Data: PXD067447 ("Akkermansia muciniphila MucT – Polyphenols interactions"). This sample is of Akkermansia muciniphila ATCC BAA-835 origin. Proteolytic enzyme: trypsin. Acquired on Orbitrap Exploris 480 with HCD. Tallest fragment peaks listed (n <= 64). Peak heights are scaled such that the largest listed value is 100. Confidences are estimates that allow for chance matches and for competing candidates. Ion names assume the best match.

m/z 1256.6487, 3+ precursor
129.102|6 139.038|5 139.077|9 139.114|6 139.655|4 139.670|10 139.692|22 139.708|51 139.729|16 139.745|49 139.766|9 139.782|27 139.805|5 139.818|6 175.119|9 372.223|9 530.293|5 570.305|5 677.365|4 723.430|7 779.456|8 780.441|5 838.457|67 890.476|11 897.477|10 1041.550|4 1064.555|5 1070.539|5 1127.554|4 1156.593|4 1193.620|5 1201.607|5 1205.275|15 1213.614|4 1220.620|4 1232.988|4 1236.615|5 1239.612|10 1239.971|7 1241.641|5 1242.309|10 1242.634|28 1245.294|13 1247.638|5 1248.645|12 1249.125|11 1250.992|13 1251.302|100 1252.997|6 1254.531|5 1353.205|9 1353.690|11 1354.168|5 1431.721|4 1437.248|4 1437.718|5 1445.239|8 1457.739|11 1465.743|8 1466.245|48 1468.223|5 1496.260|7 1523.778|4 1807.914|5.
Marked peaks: y_1 +R 175.119 | y_7 779.456 | y_25²⁺ 1465.743 | b_6 723.430 | b_7 +D 838.457 | b_9 +PE 1064.555 | y_8-H2O 890.476 | b_10-H2O 1193.620
Candidates:
- VIAPWRDPEFRQQFPGRTEMIAYAESHGIPIR (low)